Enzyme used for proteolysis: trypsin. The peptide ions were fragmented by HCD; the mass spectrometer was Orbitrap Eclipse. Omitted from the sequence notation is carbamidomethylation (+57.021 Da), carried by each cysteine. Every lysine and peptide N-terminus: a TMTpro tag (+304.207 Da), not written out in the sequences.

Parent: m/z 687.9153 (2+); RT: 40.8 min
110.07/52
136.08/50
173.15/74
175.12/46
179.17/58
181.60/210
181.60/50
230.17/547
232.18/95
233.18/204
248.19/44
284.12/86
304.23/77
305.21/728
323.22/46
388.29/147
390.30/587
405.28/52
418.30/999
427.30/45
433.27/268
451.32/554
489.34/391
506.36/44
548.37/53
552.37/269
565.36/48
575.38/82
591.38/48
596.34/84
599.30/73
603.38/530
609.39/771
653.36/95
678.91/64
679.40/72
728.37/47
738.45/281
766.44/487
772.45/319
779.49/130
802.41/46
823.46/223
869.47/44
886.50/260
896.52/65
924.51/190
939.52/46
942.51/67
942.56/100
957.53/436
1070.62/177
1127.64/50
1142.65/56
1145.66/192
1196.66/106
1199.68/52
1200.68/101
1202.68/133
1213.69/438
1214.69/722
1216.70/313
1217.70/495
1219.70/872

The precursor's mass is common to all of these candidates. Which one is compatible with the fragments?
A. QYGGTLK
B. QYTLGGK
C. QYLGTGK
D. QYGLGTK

(D)

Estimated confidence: very high
Ion assignments:
* 136.08 = Imm-Y
* 305.21 = cleaved tag
* 405.28 = a1
* 433.27 = b1
* 451.32 = y1
* 552.37 = y2
* 591.38 = y3-H2O
* 596.34 = b2
* 609.39 = y3
* 653.36 = b3
* 678.91 = prec-H2O 2+
* 679.40 = prec-NH3 2+
* 738.45 = a4
* 766.44 = b4
* 779.49 = y5
* 823.46 = b5
* 896.52 = a6
* 924.51 = b6
* 942.56 = y6